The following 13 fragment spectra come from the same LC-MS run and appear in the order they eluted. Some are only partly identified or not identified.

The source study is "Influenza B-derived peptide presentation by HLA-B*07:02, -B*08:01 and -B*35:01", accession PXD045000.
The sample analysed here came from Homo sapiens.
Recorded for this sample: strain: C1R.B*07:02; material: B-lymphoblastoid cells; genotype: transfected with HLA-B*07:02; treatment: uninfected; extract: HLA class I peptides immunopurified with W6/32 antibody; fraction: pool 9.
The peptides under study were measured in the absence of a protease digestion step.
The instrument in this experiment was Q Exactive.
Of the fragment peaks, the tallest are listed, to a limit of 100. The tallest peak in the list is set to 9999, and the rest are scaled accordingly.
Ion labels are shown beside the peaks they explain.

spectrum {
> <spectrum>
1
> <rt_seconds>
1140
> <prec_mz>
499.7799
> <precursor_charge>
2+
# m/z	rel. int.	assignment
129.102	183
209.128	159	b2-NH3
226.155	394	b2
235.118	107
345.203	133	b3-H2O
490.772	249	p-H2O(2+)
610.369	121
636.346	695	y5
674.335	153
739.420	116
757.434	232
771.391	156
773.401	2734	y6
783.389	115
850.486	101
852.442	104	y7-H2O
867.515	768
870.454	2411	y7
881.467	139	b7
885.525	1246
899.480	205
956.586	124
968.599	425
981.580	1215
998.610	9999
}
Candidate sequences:
1) KPHFRNTV - 0.99
Modified residues: none; Precursor mass error: -0.5 ppm; Share of listed intensity explained: 31%; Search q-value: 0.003; Residues whose order the peaks leave open: F4-T7

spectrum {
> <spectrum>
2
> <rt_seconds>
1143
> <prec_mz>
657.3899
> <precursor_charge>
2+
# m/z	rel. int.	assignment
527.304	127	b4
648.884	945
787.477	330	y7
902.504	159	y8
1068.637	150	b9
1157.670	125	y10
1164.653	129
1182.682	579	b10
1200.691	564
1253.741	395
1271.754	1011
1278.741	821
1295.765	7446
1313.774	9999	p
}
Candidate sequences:
1) RVRDGSKIRNL - 0.90
Modified residues: none; Precursor mass error: -2.7 ppm; Share of listed intensity explained: 50%; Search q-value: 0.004; Residues whose order the peaks leave open: V2-R3, G5-R9

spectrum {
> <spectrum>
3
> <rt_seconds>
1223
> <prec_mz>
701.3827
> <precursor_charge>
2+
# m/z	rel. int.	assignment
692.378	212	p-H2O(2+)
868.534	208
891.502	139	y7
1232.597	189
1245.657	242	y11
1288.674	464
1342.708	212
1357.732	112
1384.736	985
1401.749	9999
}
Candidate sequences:
1) RPAGEPYNRKTL - 0.60
2) other - 0.40

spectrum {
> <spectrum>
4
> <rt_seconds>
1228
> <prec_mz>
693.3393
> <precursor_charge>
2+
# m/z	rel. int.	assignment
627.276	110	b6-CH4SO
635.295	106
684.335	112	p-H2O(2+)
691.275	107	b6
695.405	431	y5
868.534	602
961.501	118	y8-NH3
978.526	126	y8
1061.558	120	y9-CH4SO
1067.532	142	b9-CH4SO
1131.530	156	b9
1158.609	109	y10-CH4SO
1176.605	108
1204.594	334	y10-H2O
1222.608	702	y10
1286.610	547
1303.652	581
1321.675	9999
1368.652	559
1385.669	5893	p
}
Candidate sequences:
1) YPM[+15.9949]PADQRRHV - 0.90
Modified residues: oxidation on M3; Precursor mass error: -2.1 ppm; Share of listed intensity explained: 40%; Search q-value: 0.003; Residues whose order the peaks leave open: P2-M3, P4-D6, Q7-R9, H10-V11

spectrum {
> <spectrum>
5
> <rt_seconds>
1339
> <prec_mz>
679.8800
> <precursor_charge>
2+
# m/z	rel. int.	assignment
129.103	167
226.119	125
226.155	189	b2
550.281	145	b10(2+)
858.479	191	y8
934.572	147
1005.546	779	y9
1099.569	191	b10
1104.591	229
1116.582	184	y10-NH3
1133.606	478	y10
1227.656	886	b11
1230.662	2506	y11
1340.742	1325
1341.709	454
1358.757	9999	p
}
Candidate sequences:
1) KPQFEGRAGQKL - 0.99
Modified residues: none; Precursor mass error: -0.9 ppm; Share of listed intensity explained: 86%; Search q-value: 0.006; Residues whose order the peaks leave open: E5-Q10

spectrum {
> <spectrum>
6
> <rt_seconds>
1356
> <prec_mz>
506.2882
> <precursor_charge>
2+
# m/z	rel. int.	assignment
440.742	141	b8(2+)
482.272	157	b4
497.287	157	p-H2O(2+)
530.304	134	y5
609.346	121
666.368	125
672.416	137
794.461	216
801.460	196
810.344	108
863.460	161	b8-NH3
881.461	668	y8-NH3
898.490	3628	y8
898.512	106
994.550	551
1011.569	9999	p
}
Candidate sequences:
1) LPRDGQGRL - 0.90
Modified residues: none; Precursor mass error: -0.3 ppm; Share of listed intensity explained: 91%; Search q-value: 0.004; Residues whose order the peaks leave open: P2-D4, G5-R8

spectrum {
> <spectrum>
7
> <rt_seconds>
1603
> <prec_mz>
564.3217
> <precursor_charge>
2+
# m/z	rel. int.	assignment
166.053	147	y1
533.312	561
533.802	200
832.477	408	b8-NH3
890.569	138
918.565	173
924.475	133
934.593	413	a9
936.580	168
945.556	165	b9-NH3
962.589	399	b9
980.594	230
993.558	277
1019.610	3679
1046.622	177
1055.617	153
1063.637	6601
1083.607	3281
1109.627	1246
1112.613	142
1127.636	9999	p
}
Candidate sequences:
1) TPRRPAGLLM[+15.9949] - 0.60
2) other - 0.40

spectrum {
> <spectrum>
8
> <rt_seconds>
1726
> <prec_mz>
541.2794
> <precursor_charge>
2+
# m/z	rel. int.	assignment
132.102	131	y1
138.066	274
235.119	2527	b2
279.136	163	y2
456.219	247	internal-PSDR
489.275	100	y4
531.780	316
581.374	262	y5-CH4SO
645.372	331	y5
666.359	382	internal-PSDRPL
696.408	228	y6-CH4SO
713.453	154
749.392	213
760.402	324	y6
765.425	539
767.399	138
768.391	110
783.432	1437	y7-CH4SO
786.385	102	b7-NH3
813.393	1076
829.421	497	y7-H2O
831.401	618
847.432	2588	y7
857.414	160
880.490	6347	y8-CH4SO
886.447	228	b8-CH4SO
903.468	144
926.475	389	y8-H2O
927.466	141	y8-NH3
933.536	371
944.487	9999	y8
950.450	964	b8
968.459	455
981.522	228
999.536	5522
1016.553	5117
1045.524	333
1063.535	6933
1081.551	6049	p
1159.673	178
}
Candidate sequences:
1) HPSDRPLM[+15.9949]L - 0.99
Modified residues: oxidation on M8; Precursor mass error: +5.2 ppm; Share of listed intensity explained: 59%; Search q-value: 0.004; Residues whose order the peaks leave open: P6-L7

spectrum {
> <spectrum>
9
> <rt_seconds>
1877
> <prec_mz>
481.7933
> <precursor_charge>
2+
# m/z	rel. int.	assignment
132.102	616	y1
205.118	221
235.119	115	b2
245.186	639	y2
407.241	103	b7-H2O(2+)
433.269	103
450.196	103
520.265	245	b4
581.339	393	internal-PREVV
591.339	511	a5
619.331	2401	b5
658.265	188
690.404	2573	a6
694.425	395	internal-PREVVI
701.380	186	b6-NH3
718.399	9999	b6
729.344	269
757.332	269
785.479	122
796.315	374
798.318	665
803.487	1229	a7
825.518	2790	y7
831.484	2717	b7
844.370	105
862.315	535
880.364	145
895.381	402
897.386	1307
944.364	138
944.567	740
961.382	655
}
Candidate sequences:
1) HPREVVIL - 0.98
Modified residues: none; Precursor mass error: +1.2 ppm; Share of listed intensity explained: 80%; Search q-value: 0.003; Residues whose order the peaks leave open: R3-E4

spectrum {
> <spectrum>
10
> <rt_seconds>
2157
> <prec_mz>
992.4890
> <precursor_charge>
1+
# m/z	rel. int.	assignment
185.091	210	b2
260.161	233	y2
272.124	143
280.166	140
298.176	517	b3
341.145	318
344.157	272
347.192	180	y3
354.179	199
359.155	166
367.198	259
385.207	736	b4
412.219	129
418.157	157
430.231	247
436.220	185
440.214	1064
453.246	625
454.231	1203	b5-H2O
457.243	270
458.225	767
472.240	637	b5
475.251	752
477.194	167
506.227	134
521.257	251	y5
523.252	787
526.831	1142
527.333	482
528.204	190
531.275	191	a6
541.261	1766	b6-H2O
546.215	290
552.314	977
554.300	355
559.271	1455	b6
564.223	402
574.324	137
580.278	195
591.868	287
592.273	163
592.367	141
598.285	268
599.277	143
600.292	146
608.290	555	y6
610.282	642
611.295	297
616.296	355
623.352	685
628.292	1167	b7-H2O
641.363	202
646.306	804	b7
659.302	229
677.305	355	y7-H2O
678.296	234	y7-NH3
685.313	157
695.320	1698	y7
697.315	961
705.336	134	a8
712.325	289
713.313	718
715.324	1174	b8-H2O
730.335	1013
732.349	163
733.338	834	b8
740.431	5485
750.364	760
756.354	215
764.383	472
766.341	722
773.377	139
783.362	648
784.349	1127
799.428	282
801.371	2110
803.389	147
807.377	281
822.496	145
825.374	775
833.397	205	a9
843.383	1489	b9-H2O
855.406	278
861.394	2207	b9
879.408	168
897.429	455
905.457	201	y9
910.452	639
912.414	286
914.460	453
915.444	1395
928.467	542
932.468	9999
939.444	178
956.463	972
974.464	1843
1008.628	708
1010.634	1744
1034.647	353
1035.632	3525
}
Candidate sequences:
1) SPISSSSSQL - 0.99
Modified residues: none; Precursor mass error: -0.5 ppm; Share of listed intensity explained: 25%; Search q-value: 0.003; Residues whose order the peaks leave open: none

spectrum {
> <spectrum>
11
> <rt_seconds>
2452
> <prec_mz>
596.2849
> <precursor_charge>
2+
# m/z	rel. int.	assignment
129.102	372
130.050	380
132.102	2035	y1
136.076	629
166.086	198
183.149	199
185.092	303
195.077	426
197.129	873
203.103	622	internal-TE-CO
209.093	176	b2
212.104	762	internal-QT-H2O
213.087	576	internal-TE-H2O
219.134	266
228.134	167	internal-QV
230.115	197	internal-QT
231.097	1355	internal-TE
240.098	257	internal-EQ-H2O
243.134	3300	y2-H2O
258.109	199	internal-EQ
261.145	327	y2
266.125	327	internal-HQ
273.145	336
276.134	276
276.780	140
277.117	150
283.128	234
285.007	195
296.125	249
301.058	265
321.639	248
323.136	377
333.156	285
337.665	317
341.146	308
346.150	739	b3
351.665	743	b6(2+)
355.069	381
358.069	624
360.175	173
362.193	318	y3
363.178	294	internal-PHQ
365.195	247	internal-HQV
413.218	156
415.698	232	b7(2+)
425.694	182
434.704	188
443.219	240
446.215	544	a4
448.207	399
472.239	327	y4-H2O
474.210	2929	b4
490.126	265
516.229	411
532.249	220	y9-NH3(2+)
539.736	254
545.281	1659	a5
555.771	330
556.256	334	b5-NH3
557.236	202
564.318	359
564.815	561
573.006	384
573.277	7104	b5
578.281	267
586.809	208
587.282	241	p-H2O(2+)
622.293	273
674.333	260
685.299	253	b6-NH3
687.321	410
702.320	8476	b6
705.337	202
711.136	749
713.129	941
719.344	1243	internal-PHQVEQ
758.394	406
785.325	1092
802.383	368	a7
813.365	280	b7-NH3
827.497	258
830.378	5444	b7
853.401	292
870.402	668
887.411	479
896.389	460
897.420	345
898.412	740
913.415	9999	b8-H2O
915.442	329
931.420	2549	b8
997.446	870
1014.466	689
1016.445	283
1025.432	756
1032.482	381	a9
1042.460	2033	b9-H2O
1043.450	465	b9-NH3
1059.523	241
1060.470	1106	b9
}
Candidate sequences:
1) [-17.0265]-QPHQVEQTEL - 0.99
Modified residues: cyclisation to pyroglutamate on the N-terminus; Precursor mass error: -1.3 ppm; Share of listed intensity explained: 72%; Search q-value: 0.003; Residues whose order the peaks leave open: Q1-P2

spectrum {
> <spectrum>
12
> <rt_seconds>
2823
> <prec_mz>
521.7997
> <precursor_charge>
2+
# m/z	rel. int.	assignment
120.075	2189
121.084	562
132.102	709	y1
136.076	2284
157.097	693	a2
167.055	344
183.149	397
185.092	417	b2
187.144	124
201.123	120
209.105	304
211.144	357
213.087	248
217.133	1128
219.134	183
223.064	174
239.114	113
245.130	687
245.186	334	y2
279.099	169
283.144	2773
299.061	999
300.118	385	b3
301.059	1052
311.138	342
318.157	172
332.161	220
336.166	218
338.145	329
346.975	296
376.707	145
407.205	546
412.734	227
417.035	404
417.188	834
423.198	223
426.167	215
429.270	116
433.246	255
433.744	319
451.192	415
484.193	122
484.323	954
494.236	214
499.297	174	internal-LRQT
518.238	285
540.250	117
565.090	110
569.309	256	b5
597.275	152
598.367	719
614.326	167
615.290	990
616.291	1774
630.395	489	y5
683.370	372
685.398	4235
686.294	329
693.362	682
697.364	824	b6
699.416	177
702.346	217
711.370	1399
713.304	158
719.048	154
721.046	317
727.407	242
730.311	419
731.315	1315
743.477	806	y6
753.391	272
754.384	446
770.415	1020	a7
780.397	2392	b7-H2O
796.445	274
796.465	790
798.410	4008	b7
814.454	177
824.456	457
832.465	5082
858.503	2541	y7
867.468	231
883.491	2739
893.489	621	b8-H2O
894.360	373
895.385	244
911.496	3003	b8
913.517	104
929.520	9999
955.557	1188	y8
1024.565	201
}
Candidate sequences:
1) SPDLRQTLL - 0.99
Modified residues: none; Precursor mass error: +2.9 ppm; Share of listed intensity explained: 26%; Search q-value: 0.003; Residues whose order the peaks leave open: none

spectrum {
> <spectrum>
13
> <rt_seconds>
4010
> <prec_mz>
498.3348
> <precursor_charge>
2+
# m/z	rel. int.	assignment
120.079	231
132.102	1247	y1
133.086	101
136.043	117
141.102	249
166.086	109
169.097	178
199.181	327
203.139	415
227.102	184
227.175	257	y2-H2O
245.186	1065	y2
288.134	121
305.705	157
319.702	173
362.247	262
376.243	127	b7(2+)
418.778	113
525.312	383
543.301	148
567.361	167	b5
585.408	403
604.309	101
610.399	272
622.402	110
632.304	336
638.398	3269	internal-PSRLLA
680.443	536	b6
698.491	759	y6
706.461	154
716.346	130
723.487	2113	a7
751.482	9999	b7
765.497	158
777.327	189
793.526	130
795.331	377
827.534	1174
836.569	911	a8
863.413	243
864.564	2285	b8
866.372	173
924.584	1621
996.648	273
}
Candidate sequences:
1) IPSRLLAIL - 0.80
2) ILPRSLALI - 0.05
3) APRTVLLLL - 0.05